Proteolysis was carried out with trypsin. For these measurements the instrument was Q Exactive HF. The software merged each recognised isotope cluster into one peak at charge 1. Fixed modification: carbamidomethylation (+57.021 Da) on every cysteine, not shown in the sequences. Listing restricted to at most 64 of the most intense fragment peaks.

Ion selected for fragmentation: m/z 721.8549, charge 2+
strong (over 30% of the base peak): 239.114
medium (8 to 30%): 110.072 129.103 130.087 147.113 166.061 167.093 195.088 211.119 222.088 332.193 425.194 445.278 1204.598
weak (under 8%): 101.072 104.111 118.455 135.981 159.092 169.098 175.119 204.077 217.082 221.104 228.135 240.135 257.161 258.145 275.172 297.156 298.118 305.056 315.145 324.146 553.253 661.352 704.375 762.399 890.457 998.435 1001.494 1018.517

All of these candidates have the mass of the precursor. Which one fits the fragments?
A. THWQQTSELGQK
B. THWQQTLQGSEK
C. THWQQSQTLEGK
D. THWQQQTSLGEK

Candidate A. Matched b and y fragment ions: 13 for A, 9 for B, 8 for C and 8 for D.

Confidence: 99%
Assignments:
y1 147.113
y2 275.172
y3 332.193
y4 445.278
y6 661.352
y7 762.399
y8 890.457
y9 1018.517
y10 1204.598
b2 239.114
b3 425.194
b4 553.253
b8 998.435
y1-H2O 129.103
y1-NH3 130.087
y2-H2O 257.161
y2-NH3 258.145
y9-NH3 1001.494
b2-H2O 221.104
a2 211.119
internal-SE 217.082
internal-WQ 315.145
internal-HW 324.146
Q immonium 101.072
H immonium 110.072
W immonium 159.092